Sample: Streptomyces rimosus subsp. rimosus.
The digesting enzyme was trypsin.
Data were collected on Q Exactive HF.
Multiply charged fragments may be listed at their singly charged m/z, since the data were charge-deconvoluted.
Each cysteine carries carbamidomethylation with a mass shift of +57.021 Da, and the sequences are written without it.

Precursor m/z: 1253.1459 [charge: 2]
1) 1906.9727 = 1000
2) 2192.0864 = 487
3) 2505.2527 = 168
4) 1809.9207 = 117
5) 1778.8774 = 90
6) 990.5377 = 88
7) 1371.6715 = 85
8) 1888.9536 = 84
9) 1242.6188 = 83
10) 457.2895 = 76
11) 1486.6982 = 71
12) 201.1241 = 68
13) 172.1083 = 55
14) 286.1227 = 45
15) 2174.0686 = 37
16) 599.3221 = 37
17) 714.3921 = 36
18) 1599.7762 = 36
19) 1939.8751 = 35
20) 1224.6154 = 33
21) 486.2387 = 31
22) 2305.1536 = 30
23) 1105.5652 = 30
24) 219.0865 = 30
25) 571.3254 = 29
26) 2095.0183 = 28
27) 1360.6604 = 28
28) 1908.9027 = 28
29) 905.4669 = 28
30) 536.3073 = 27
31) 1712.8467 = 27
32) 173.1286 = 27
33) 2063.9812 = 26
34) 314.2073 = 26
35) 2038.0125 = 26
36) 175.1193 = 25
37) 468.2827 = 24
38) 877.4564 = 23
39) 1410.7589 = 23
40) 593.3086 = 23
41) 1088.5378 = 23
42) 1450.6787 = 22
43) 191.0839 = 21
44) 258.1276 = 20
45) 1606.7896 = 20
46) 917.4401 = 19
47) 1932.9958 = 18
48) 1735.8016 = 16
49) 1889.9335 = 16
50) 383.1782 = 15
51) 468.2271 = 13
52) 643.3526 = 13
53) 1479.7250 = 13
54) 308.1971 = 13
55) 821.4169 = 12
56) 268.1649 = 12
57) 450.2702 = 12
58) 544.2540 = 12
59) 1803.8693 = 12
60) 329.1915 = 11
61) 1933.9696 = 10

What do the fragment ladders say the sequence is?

Given a precursor m/z of 1253.1459 and a charge of 2+, the neutral mass equals 2504.277 Da.

Series: y; read from: C-terminus; start: water plus a proton (19.018):
y? 457.2895: +438.2717 = an open gap
y? 643.3526: +186.0631 = a gap that fits W, or A + D, or E + G (order open)
y? 714.3921: +71.0395 = A
y? 877.4564: +163.0643 = Y
y? 990.5377: +113.0813 = L/I
y? 1105.5652: +115.0275 = D
y? 1242.6188: +137.0536 = H
y? 1371.6715: +129.0527 = E
y? 1486.6982: +115.0267 = D
y? 1599.7762: +113.0780 = L/I
y? 1712.8467: +113.0705 = L/I
y? 2038.0125: +325.1658 = an open gap
y? 2095.0183: +57.0058 = G
y? 2192.0864: +97.0681 = P
y? 2305.1536: +113.0672 = L/I
From the end of the y ladder to the whole peptide (MH+): 200.13 = a gap that fits L/I + S, or T + V (order open)

b series from the N-terminal end, starting value H+ (1.007):
b2 201.1241: +200.1168 = a gap that fits L/I + S, or T + V (order open)
b3 314.2073: +113.0832 = L/I
b5 468.2827: +154.0754 = a gap that fits G + P (order open)
b6 599.3221: +131.0394 = M
b? 1933.9696: +1334.6475 = an open gap

Joining the ladders at b 599.3221 and y 1712.8467: 194.12 = tentatively P + P
Joining the ladders at b 1933.9696 and y 643.3526: 71.03 = A
Joining the ladders at b 1933.9696 and y 457.2895: 115.03 = D

These steps get as far as (200.1168 Da)LPGM(194.12 Da)LLDEHDLYAAD(438.2717 Da), leaving the gaps open. Each L may be isoleucine.

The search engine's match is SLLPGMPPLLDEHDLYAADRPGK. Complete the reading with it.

200.1168 = SL (calculated 200.116)
194.12 = PP (calculated 194.106)
438.2717 = RPGK (calculated 438.270)
Peptide mass: 2504.273 Da (calculated).

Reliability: high, 99%
Fragment annotation:
1906.9727,y17
2192.0864,y20
1809.9207,y16
990.5377,y9
1371.6715,y12
1888.9536,y17-H2O
1242.6188,y11
457.2895,y4
1486.6982,y13
201.1241,b2
286.1227,internal PGM
2174.0686,y20-H2O
599.3221,b6
714.3921,y7
1599.7762,y14
1224.6154,y11-H2O
2305.1536,y21
1105.5652,y10
571.3254,a6
2095.0183,y19
905.4669,y16²⁺
536.3073,internal PPLLD
1712.8467,y15
173.1286,a2
314.2073,b3
2038.0125,y18
468.2827,b5
877.4564,y8
593.3086,internal PGMPPL
1088.5378,y10-NH3
1889.9335,y17-NH3
383.1782,internal PGMP
643.3526,y6
308.1971,internal PPL
268.1649,internal LPG
450.2702,b5-H2O
1933.9696,b18